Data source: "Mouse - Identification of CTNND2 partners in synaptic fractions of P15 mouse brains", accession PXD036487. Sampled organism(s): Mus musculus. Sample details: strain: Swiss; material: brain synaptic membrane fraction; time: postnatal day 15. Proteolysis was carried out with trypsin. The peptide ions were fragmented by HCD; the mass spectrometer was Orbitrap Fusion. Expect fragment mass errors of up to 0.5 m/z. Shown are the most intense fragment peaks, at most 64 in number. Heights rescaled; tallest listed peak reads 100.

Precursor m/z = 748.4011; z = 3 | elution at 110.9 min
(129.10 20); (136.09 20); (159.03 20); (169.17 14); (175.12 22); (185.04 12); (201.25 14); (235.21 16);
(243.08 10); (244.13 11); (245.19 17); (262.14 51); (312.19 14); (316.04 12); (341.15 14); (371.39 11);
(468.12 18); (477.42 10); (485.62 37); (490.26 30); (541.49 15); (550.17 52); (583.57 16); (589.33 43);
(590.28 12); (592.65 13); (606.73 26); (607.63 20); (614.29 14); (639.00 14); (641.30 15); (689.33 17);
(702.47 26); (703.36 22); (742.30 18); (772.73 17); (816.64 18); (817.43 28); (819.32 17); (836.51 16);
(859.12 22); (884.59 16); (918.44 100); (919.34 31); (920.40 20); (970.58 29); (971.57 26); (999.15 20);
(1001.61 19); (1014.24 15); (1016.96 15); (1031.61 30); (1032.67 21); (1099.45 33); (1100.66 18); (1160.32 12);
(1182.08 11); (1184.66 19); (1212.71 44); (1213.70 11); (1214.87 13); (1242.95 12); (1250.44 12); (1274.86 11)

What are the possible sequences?
QRSLEQLDELITDLVIDSR - secure

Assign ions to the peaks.
175.12 y1, 243.08 b4(2+), 244.13 y2-18, 262.14 y2, 485.62 b8(2+), 490.26 y4, 541.49 b9-18(2+), 550.17 b9(2+), 589.33 y5, 590.28 y5+i, 606.73 b10(2+), 614.29 b5, 702.47 y6, 817.43 y7, 918.44 y8, 919.34 y8+i, 970.58 b8, 1031.61 y9, 1032.67 y9+i, 1099.45 b9, 1212.71 b10, 1213.70 b10+i

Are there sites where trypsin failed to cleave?
Yes; the enzyme missed 1, after R2.

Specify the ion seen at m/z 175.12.
m/z 175.12 corresponds to y1, i.e. the last residue (R), charge 1+.

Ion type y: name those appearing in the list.
y1, y2, y4, y5, y6, y7, y8 and y9.

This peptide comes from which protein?
Apical junction component 1 homolog (Ajm1, A2AJA9), residues 574 to 592.